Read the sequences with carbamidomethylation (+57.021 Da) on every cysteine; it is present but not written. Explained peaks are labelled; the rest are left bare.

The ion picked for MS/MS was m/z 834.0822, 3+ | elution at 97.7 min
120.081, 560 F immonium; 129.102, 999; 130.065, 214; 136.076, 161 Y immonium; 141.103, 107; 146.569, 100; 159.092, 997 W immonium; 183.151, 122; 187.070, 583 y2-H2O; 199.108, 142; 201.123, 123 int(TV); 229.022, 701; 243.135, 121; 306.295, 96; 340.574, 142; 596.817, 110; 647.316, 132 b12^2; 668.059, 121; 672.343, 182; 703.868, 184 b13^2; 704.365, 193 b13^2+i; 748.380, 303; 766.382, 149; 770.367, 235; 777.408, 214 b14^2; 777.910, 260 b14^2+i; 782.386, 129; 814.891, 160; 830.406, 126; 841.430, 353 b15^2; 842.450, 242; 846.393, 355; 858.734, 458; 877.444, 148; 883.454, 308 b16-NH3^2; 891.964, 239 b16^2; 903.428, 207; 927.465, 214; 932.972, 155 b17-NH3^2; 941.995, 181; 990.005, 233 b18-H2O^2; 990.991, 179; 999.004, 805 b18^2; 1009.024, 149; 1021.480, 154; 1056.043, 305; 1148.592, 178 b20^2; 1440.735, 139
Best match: KAAETYGVRTTDIFQTVDLWEG
Confidence: 90%
Monoisotopic mass: 2499.2282 Da | Matched intensity: 45% | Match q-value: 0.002 | Protein's organism: Homo sapiens | Residues the ladder does not order: K1-D12, V17-D18, L19-W20, E21-G22

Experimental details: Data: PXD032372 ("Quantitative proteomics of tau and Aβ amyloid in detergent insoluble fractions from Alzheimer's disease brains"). The sample under study is from Homo sapiens. Conditions of this sample: material: frontal cortex; clinical group: Alzheimer's disease. Protein digestion was performed with Lys-N. Mass spectrometer: Orbitrap Eclipse. Fragmentation method: HCD.